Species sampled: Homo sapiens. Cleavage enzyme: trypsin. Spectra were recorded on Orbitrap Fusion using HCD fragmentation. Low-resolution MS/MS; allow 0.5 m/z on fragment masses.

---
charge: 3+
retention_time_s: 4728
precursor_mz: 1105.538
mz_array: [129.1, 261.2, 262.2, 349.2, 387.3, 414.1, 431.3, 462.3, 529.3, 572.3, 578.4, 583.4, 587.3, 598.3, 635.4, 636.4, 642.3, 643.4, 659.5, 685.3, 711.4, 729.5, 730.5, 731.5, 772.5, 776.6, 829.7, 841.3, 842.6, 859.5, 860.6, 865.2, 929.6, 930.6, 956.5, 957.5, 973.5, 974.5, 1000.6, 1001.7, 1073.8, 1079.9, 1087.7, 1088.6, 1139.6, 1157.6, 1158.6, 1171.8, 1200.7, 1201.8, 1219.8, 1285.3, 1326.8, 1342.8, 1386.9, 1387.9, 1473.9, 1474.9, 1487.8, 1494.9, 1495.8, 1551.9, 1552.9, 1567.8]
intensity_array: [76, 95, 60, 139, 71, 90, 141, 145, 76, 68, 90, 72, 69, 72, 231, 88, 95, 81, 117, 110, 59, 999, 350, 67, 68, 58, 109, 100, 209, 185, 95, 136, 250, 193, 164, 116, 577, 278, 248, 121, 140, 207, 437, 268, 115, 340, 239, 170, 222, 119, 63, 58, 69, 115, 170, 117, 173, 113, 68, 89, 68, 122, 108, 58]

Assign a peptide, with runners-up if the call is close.
KGDGTQNSANPSPSGGDSALSGELSASLPGLLSDK, almost certain, 99%

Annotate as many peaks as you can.
y1-H2O 129.1 | y3 349.2 | a5 431.3 | y4 462.3 | b6 587.3 | y7-H2O 711.4 | y7 729.5 | y7 M+1 730.5 | y17++ or b18++ 829.7 | y8 842.6 | b9 859.5 | b9 M+1 860.6 | b19++ 865.2 | y9 929.6 | b10 973.5 | b10 M+1 974.5 | y10 1000.6 | y10 M+1 1001.7 | y23++ 1079.9 | y11 1087.7 | y11 M+1 1088.6 | b12-H2O 1139.6 | b12 1157.6 | b12 M+1 1158.6 | y25++ 1171.8 | y12 1200.7 | y12 M+1 1201.8 | y26-H2O++ 1219.8 | y14 1386.9 | y14 M+1 1387.9 | y15 1473.9 | y15 M+1 1474.9

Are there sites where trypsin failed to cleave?
The enzyme failed to cut after K1, giving a count of 1.